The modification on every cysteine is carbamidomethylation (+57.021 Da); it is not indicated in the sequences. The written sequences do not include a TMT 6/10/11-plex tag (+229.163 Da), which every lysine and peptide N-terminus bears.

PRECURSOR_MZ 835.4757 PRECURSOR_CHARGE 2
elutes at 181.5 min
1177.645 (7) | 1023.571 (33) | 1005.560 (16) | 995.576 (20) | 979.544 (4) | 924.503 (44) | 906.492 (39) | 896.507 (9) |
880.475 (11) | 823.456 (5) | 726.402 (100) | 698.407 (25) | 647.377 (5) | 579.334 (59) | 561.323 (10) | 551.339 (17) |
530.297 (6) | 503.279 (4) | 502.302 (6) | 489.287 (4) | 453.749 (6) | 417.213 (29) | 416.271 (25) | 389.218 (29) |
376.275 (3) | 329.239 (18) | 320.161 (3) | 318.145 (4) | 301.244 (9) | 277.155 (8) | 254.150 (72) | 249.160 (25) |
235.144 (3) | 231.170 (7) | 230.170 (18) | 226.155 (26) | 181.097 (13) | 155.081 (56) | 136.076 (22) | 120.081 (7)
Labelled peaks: 120.081: immonium F; 136.076: immonium Y; 155.081: internal PG; 230.170: intact tag; 231.170: y2; 249.160: internal YI-CO; 254.150: internal VPG; 277.155: internal YI; 301.244: a1; 320.161: internal GVY; 329.239: b1; 416.271: b2; 417.213: internal PGVY; 530.297: internal PGVYI; 551.339: a3; 561.323: b3-H2O; 579.334: b3; 647.377: y6; 698.407: a4; 726.402: b4; 823.456: b5; 896.507: a6; 906.492: b6-H2O; 924.503: b6; 995.576: a7; 1005.560: b7-H2O; 1023.571: b7; 1177.645: b9
Proposed peptide: VSYFPTVPGVYIV (confidence 99%)
Modifications: only the fixed ones
Calculated mass: 1668.9330 Da
Precursor mass error: +2.3 ppm
Protein match: Filamin-B (FLNB, O75369)
Residues: 2059-2071
Protein's organism: Homo sapiens
Termini: one end was not made by the enzyme

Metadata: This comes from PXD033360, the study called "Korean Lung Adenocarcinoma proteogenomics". Taxonomy: Homo sapiens. The sample: material: lung tissue; clinical group: never-smoker lung adenocarcinoma without EGFR or ALK alteration; extract: tryptic peptides, high-pH reversed-phase fraction, global proteome; fraction: 22. Proteins were digested with trypsin. Which instrument and fragmentation? Q Exactive and HCD.